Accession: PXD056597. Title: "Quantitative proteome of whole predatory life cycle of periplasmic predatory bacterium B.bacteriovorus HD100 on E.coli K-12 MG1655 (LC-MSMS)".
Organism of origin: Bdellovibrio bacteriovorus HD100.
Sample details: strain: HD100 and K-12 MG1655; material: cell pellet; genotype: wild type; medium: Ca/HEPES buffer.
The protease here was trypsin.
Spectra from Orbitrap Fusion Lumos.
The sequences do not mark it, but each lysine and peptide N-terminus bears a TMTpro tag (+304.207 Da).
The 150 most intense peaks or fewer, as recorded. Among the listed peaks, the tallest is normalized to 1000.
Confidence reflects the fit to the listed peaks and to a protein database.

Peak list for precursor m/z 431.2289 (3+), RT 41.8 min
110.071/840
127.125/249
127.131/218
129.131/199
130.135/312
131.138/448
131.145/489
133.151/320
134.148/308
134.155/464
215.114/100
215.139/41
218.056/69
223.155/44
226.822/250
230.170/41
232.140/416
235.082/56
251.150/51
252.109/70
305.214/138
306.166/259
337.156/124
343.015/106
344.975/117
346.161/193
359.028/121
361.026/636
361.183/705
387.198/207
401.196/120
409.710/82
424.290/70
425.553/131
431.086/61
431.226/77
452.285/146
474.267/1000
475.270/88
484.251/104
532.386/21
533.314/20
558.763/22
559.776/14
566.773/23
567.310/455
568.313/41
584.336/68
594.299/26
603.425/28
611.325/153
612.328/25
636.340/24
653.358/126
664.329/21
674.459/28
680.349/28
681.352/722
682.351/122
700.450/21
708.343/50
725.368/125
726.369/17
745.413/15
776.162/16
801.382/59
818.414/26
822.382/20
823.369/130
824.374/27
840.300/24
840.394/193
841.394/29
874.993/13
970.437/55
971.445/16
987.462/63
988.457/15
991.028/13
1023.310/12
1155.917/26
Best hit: FDNHLEGR (prob. 99%)
Modifications: only the fixed ones | Elemental formula: C50[13C]7H87N15[15N]2O17 | Mass error: +0.6 ppm | Matched intensity: 78% | Cleavages seen: 6 of 7 | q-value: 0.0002 | Protein: CheW2 protein (cheW2, Q6MJF0)
Fragment annotation: 110.07 [H immonium], 127.13 [reporter], 127.13 [reporter], 129.13 [reporter], 130.14 [reporter], 131.14 [reporter], 131.15 [reporter], 133.15 [reporter], 134.15 [reporter], 134.16 [reporter], 215.11 [y2-NH3], 223.16 [int(HL-CO)], 232.14 [y2], 251.15 [int(HL)], 252.11 [int(NH)], 305.21 [whole tag], 306.17 [y5^2], 361.18 [y3], 401.20 [b4-NH3^2], 409.71 [b4^2], 424.29 [a1], 425.55 [parent-NH3^3], 431.23 [parent^3], 452.29 [b1], 474.27 [y4], 475.27 [y4+i], 567.31 [b2], 568.31 [b2+i], 594.30 [y5-NH3], 611.33 [y5], 612.33 [y5+i], 653.36 [a3], 664.33 [b3-NH3], 681.35 [b3], 682.35 [b3+i], 708.34 [y6-NH3], 725.37 [y6], 726.37 [y6+i], 801.38 [b4-NH3], 818.41 [b4], 822.38 [y7-H2O], 823.37 [y7-NH3], 824.37 [y7-NH3+i], 840.39 [y7], 841.39 [y7+i]